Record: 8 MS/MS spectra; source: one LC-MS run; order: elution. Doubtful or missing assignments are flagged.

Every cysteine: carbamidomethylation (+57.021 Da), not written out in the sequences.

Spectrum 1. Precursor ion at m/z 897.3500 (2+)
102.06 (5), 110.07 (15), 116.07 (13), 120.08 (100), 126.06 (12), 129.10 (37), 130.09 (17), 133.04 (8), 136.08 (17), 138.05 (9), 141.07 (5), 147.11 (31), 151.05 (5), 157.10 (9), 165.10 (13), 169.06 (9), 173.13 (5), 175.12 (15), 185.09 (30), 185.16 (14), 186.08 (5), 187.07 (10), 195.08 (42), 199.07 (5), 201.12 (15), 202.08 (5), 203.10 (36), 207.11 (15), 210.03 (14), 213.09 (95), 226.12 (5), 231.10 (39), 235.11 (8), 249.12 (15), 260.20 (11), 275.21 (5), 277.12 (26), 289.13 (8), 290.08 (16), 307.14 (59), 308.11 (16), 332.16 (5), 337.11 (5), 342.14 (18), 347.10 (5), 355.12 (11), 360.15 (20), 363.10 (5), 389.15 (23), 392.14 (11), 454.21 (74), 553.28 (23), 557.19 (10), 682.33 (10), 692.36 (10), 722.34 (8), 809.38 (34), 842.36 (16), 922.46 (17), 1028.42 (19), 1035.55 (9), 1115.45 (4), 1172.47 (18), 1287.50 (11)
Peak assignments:
mz,ion
147.11,y(1)
307.14,y(2)
454.21,y(3)
553.28,y(4)
682.33,y(5)
842.36,y(6)
1028.42,y(8)
1115.45,y(9)
1172.47,y(10)
1287.50,y(11)
231.10,b(2)
129.10,y(1)-18
130.09,y(1)-17
289.13,y(2)-18
213.09,b(2)-18
360.15,b(3)-18
116.07,a(1)
203.10,a(2)
169.06,internal GE-18
187.07,internal GE
202.08,internal GSG
207.11,internal SF-28
235.11,internal SF
249.12,internal FE-28
277.12,internal FE
290.08,internal EC
308.11,internal FC
347.10,internal GEC
389.15,internal CEV
392.14,internal FED
102.06,imm(E)
120.08,imm(F)
133.04,imm(C(cam))
Best match: [+42.0106]-TSFEDGSGECEVFCK 0.99
Modified residues: acetylation on the N-terminus | Cleavages seen: 11 of 14 | Stretches of unproven order: T1-S2, F3-E4, G8-E9

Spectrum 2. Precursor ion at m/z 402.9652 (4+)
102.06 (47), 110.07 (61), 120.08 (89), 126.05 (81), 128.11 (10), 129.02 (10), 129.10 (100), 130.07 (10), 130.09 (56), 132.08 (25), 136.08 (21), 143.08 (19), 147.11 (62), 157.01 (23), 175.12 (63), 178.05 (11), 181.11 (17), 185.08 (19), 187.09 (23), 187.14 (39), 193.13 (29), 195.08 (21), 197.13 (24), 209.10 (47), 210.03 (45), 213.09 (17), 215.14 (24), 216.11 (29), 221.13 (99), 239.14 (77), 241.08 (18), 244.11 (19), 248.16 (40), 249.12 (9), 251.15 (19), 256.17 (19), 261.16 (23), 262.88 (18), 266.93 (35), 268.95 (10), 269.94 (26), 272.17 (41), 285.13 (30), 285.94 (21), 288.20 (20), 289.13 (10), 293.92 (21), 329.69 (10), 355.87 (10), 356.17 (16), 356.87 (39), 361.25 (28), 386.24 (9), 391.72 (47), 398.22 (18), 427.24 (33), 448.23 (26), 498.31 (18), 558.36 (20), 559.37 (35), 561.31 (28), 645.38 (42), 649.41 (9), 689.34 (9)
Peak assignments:
mz,ion
147.11,y(1)
248.16,y(2)
361.25,y(3)
498.31,y(4)
645.38,y(5)
391.72,y(6)^2+
427.24,y(7)^2+
129.10,y(1)-18
130.09,y(1)-17
143.08,a(1)
256.17,a(2)
356.17,internal AHF
398.22,internal FHL
102.06,imm(E)
110.07,imm(H)
120.08,imm(F)
Best match: [+42.0106]-QIEETLAHFHLTK 0.99
Modified residues: acetylation on the N-terminus | Cleavages seen: 7 of 12 | Stretches of unproven order: Q1-L6

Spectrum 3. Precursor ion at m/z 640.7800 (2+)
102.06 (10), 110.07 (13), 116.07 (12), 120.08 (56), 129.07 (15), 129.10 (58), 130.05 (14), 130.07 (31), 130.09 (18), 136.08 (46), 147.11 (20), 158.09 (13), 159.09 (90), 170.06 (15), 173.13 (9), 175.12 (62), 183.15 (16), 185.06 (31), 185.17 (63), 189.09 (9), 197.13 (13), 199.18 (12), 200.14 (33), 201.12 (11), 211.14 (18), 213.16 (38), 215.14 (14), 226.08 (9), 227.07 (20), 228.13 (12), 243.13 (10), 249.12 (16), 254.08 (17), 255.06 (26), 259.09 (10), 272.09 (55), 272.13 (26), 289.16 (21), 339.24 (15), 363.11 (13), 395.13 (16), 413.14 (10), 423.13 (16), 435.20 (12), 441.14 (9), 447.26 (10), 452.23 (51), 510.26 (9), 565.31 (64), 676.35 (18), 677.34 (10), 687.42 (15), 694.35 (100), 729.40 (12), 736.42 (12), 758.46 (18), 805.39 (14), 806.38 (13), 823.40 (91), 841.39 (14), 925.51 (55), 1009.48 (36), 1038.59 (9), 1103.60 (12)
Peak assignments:
mz,ion
175.12,y(1)
289.16,y(2)
452.23,y(3)
565.31,y(4)
694.35,y(5)
823.40,y(6)
1009.48,y(7)
272.09,b(2)
158.09,y(1)-17
272.13,y(2)-17
435.20,y(3)-17
676.35,y(5)-18
805.39,y(6)-18
254.08,b(2)-18
255.06,b(2)-17
441.14,b(3)-17
130.05,a(1)
215.14,internal EL-28
243.13,internal EL
259.09,internal EE
102.06,imm(E)
136.08,imm(Y)
159.09,imm(W)
Best match: [+42.0106]-DNWEELYNR 0.99
Modified residues: acetylation on the N-terminus | Cleavages seen: 7 of 8 | Stretches of unproven order: D1-N2

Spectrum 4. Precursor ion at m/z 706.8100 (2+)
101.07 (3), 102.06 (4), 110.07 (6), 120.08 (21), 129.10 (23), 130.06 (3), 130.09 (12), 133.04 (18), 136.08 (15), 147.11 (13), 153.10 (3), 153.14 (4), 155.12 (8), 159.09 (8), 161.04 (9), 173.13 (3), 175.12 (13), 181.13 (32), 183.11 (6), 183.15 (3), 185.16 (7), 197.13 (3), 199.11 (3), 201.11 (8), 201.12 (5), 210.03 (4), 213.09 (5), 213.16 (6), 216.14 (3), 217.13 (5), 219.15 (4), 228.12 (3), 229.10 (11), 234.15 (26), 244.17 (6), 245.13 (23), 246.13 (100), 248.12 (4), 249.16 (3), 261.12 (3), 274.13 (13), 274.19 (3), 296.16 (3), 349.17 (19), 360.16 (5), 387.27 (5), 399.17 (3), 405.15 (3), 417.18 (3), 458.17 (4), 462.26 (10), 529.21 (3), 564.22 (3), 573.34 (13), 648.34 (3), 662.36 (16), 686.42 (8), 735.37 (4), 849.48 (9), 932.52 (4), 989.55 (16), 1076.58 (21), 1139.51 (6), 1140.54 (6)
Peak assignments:
mz,ion
147.11,y(1)
234.15,y(2)
349.17,y(3)
462.26,y(4)
648.34,y(5)
735.37,y(6)
1139.51,y(10)
274.13,b(2)
129.10,y(1)-18
130.09,y(1)-17
216.14,y(2)-18
458.17,b(4)-18
529.21,b(5)-18
133.04,a(1)
246.13,a(2)
159.09,imm(W)
Best match: CISDAMSWLN[+0.9840]SK 0.99
Modified residues: deamidation on N10 | Cleavages seen: 7 of 11 | Stretches of unproven order: C1-I2, S3-M6

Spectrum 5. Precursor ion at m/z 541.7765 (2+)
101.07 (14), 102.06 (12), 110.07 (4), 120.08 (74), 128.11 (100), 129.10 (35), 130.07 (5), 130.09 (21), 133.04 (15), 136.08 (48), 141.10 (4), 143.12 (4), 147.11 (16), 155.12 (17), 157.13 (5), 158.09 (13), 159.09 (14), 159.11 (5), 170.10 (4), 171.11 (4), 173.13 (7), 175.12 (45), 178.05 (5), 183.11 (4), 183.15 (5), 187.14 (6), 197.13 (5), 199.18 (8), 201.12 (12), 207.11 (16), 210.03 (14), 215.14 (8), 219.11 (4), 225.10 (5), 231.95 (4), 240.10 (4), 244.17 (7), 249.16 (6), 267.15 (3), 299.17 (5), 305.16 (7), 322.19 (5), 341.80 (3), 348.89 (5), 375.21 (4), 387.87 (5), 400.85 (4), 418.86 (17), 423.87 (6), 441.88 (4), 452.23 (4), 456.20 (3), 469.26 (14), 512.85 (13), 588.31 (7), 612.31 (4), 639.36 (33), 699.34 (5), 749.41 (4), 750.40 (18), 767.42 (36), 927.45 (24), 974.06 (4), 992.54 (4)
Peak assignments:
mz,ion
175.12,y(1)
322.19,y(2)
469.26,y(3)
639.36,y(5)
767.42,y(6)
927.45,y(7)
158.09,y(1)-17
305.16,y(2)-17
452.23,y(3)-17
750.40,y(6)-17
128.11,a(1)
143.12,internal GL-28
171.11,internal GL
299.17,internal QGL
101.07,imm(Q)
120.08,imm(F)
133.04,imm(C(cam))
Best match: [+42.0106]-LCQGLFFR 0.99
Modified residues: acetylation on the N-terminus | Cleavages seen: 6 of 7 | Stretches of unproven order: G4-L5

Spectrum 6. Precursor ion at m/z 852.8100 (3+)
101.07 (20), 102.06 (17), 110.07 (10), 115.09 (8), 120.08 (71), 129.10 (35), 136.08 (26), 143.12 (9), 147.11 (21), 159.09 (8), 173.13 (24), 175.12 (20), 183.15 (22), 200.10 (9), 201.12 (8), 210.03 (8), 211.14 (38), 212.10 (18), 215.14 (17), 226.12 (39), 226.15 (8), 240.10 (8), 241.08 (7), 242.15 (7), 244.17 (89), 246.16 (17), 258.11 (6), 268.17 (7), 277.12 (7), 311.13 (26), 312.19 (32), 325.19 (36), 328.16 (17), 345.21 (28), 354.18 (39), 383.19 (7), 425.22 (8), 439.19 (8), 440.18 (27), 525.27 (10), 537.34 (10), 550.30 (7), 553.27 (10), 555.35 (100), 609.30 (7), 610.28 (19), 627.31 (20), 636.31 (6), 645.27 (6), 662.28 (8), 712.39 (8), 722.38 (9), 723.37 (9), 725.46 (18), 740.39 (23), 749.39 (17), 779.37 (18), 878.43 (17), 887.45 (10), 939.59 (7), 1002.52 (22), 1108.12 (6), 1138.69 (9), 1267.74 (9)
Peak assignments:
mz,ion
147.11,y(1)
244.17,y(2)
345.21,y(3)
555.35,y(5)
725.46,y(7)
939.59,y(9)
1138.69,y(11)
200.10,b(2)
328.16,b(3)
627.31,b(6)
740.39,b(7)
129.10,y(1)-18
226.15,y(2)-18
537.34,y(5)-18
311.13,b(3)-17
439.19,b(4)-18
440.18,b(4)-17
609.30,b(6)-18
610.28,b(6)-17
722.38,b(7)-18
723.37,b(7)-17
101.07,a(1)
712.39,a(7)
268.17,internal GIP
312.19,internal PLT
325.19,internal PLN
354.18,internal PQQ
425.22,internal PQQA
550.30,internal PLNPQ
553.27,internal PQQAQ
102.06,imm(E)
Best match: QAQELGIPLNPQQAQTLGIPLTPK via the M+1 peak 0.60 or QAQELGIPLNPQQ[+0.9840]AQTLGIPLTPK 0.20 or QAQELGIPLN[+0.9840]PQQAQTLGIPLTPK 0.05

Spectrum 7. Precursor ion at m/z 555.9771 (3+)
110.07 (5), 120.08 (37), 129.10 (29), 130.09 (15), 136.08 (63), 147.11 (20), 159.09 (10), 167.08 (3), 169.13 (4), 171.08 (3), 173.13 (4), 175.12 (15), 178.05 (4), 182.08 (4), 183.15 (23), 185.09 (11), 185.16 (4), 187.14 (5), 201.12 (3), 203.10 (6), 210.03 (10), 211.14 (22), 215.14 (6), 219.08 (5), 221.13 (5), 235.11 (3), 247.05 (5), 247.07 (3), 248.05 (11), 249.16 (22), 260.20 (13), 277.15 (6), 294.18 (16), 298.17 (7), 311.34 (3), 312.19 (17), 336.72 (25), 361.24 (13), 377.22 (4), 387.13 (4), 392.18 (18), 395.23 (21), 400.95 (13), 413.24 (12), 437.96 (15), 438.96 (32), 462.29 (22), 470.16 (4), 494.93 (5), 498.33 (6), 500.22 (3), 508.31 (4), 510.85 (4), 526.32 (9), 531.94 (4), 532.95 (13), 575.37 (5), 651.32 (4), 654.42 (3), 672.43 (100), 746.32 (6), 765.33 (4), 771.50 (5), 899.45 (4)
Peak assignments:
mz,ion
147.11,y(1)
260.20,y(2)
361.24,y(3)
462.29,y(4)
575.37,y(5)
672.43,y(6)
336.72,y(6)^2+
771.50,y(7)
277.15,b(2)
392.18,b(3)
129.10,y(1)-18
130.09,y(1)-17
654.42,y(6)-18
249.16,a(2)
183.15,internal PL-28
185.09,internal TT-18
187.14,internal TL-28
203.10,internal TT
211.14,internal PL
215.14,internal TL
219.08,internal DM-28
247.07,internal DM
294.18,internal PLT-18
312.19,internal PLT
413.24,internal PLTT
526.32,internal PLTTL
136.08,imm(Y)
Best match: YLDMGTTLVPLTTLK 0.99
Modified residues: none | Cleavages seen: 9 of 14 | Stretches of unproven order: Y1-L2, M4-L8

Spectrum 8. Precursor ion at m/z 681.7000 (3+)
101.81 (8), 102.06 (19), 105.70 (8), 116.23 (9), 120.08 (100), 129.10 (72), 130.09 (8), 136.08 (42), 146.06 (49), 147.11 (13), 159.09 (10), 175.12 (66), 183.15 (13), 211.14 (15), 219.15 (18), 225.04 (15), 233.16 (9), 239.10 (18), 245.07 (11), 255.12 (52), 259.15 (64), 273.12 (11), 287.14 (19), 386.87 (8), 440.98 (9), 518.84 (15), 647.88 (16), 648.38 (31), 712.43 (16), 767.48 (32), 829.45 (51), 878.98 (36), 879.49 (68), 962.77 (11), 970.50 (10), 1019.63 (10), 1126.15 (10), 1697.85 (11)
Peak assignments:
mz,ion
175.12,y(1)
767.48,y(7)
518.84,y(9)^2+
647.88,y(11)^2+
829.45,y(14)^2+
878.98,y(15)^2+
287.14,b(2)
1019.63,y(9)-17
146.06,a(1)
259.15,a(2)
183.15,internal PL-28
211.14,internal PL
245.07,internal DE
102.06,imm(E)
120.08,imm(F)
879.49,y(15)^2+ isotope
Best match: [+42.0106]-MLVTFDEELRPLPVSVR 0.90
Modified residues: acetylation on the N-terminus | Cleavages seen: 6 of 16 | Stretches of unproven order: M1-L2, T4-D6, L9-R10, P11-V16

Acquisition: Species sampled: Homo sapiens. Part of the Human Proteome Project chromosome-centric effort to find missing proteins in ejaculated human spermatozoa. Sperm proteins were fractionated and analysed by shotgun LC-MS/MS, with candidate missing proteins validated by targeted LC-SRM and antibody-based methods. Conditions of this sample: material: ejaculated spermatozoa. Protease for the digest: trypsin. Fragmentation | HCD.